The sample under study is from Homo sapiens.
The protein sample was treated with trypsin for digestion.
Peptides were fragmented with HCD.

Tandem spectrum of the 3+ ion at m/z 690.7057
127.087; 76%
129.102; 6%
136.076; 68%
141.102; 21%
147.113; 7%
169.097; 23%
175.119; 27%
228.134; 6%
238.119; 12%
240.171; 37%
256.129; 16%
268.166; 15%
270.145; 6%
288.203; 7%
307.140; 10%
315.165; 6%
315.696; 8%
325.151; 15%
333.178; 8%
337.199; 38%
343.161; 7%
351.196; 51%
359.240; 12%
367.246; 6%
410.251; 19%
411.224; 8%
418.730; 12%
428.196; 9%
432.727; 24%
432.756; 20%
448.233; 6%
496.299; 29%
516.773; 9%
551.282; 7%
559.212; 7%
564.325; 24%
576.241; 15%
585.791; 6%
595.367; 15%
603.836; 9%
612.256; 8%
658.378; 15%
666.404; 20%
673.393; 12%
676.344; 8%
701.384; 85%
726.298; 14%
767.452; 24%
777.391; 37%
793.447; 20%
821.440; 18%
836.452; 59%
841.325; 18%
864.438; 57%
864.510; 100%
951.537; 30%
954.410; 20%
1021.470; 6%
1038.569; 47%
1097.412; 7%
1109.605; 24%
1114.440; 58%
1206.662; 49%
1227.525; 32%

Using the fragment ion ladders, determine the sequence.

Precursor m/z = 690.7057, charge = 3+, neutral mass = 2069.095 Da.

Start at 19.018 (water plus a proton) and follow the y series from the C-terminus:
y1 175.119: +156.101 = R
y2 288.203: +113.084 = L/I
y3 359.240: +71.037 = A
y4 496.299: +137.059 = H
y5 595.367: +99.068 = V
y6 666.404: +71.037 = A
y7 767.452: +101.048 = T
y8 864.510: +97.058 = P
y9 951.537: +87.027 = S
y10 1038.569: +87.032 = S
y11 1109.605: +71.036 = A
y12 1206.662: +97.057 = P
Remaining mass between the last y ion and MH+: 863.44 = residues left unassigned

Start at 1.007 (a proton) and follow the b series from the N-terminus:
b 410.251: +409.244 = residues left unassigned
b 564.325: +154.074 = a gap (could be G + P, in either order)
b 701.384: +137.059 = H

The complement of y 1206.662 lies 163.06 from b 701.384: Y

From these steps alone: <gap 409.244><gap 154.074>HYPASSPTAVHALR. Any L could be I.

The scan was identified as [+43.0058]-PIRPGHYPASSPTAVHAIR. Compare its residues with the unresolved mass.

- [+43.0058]-PIR: calculated 409.244, observed 409.244
- PG: calculated 154.074, observed 154.074
The whole peptide comes to 2069.092 Da, against 2069.095 measured.

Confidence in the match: near certain, 99%
Identified fragments: y8 (864.51), b6 (701.38), immonium Y (136.08), b6++ (351.20), y12 (1206.66), y10 (1038.57), y9 (951.54), y4 (496.30), y1 (175.12), y11 (1109.61), b7++ (432.73), b5 (564.33), y7 (767.45), internal-PA (169.10), internal-PA-CO (141.10), y8++ (432.76), y6 (666.40), b3 (410.25), internal-PAS (256.13), y5 (595.37), internal-PAS-H2O (238.12), y3 (359.24), a6 (673.39), b9++ (516.77), y12++ (603.84), y2 (288.20), b10-H2O++ (551.28), internal-PASS (343.16), internal-PTA (270.15), internal-IRP (367.25)